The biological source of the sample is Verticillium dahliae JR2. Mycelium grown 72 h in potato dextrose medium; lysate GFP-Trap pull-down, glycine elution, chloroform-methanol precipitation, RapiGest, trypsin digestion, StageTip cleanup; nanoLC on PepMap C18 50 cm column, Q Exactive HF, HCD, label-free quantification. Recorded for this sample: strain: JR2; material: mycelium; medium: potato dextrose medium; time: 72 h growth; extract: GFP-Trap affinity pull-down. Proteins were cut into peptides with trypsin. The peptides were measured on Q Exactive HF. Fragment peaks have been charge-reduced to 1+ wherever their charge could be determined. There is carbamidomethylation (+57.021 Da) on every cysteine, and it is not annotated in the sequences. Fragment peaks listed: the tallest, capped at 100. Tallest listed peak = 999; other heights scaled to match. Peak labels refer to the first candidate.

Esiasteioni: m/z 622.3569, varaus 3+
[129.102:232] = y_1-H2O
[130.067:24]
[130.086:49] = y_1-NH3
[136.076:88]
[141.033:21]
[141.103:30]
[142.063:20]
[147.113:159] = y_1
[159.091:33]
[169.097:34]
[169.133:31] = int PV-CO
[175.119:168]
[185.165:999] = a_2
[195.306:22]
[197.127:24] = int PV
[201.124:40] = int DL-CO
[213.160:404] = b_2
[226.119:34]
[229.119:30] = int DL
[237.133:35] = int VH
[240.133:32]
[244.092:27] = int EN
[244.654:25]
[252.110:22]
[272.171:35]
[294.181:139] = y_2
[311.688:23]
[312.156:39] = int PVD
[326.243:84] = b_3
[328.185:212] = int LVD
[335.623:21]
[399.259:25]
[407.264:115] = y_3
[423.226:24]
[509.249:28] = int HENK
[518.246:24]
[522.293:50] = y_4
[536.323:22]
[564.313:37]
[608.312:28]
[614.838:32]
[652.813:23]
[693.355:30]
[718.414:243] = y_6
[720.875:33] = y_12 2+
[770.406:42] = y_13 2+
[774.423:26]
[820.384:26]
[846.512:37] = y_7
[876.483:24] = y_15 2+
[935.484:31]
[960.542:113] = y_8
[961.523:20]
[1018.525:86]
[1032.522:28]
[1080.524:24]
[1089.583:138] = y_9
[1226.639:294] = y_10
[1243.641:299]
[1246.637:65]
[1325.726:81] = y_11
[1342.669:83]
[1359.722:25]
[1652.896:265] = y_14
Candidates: {"LVLVDVHENKPVDLFK": "secure, 99%"}
Elemental formula: C87H141N21O24; Monoisotopic mass: 1864.0458 Da; Precursor error: +1.6 ppm; Matched intensity: 71%; Bond coverage: 14 of 15